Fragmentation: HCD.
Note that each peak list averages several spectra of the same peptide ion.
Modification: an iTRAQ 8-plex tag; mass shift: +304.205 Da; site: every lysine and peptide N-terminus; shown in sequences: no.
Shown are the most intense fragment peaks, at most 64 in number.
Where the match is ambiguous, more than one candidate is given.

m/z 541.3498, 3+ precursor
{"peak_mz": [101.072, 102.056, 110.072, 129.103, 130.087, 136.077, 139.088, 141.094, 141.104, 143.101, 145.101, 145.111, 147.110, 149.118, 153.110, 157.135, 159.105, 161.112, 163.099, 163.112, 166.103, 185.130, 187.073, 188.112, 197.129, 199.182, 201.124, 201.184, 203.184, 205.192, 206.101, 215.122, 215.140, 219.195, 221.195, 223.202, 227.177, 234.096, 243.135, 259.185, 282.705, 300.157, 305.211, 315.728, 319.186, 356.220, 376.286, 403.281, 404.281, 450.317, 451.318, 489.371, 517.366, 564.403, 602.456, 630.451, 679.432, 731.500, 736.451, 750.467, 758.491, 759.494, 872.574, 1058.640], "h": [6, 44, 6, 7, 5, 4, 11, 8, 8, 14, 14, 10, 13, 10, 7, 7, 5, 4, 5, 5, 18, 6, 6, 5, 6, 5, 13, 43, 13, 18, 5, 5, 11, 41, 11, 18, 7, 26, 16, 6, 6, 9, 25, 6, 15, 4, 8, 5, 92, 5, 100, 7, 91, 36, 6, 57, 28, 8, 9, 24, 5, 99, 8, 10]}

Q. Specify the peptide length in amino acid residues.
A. It has 9 residues.

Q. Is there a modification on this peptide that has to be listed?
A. No.

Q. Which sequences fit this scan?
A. VLLEIADLK 99%

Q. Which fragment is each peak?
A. 451.318 y(1), 759.494 b(4), 404.281 b(1), 517.366 b(2), 630.451 b(3), 102.056 imm(E), 564.403 y(2), 679.432 y(3), 305.211 whole tag, 750.467 y(4), 243.135 LE internal, 215.140 LE-CO internal, 1058.640 b(7), 300.157 IAD internal, 376.286 a(1), 731.500 a(4), 872.574 b(5), 157.135 IA-CO internal, 489.371 a(2), 227.177 LL internal, 187.073 AD internal, 602.456 a(3), 282.705 y(2)^2+, 185.130 IA internal, 199.182 LL-CO internal, 356.220 LLE internal

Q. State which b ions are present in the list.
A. b1, b2, b3, b4, b5 and b7.

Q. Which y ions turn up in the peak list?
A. y1, y2, y3 and y4.

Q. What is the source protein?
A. Oligopeptide transport ATP-binding protein OppF (oppF, P77737), residues 10 to 18.

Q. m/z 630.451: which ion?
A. The peak at m/z 630.451 is assigned to b(3), which represents the first 3 residues (VLL), charge 1+.